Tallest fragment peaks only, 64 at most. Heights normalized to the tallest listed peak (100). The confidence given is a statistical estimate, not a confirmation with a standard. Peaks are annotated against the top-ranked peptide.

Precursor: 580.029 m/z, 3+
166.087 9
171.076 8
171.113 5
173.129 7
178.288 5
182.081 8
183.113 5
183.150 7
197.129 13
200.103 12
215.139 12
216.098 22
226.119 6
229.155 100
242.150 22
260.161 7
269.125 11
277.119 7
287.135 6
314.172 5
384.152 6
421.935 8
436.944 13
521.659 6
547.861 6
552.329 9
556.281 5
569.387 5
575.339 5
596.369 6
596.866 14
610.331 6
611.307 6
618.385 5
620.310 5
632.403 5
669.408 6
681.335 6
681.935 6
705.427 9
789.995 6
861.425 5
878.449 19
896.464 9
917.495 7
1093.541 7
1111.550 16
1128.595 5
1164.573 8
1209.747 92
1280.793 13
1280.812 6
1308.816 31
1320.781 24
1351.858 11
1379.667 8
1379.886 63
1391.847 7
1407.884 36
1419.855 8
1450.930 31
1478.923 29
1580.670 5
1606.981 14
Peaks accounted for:
260.161: y2 +QL
547.861: b9^2
1209.747: b10 +D
1308.816: b11 +V
1407.884: b12 +V
1478.923: b13 +A
1606.981: b14 +Q
242.150: y2-H2O
314.172: y3-NH3
669.408: y12-H2O^2
596.369: b10-H2O^2
596.866: b10-NH3^2
1379.886: a12
1450.930: a13
Top hit: RLIVRITNKDVVAQL [90%]
Monoisotopic mass: 1737.0625 Da; Share of listed intensity explained: 41%; Bonds covered: 6 of 14; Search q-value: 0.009; Protein match: Large ribosomal subunit protein uL18 (rpl-5, P49405); Order not fixed by the main ion series: R1-K9

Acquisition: The analysed material came from Caenorhabditis elegans. Sample conditions: strain: syp-4::ha(ie29); gfp::cosa-1(meIs8); genotype: HA-tagged SYP-4, GFP-tagged COSA-1; material: meiotic nuclei from germline; time: young adult (48 hours after L1); medium: peptone-enriched nematode growth medium with E. coli OP50; treatment: bait: anti-HA antibody (SYP-4::HA); extract: anti-HA immunoprecipitation, in-gel digestion. Digest: chymotrypsin.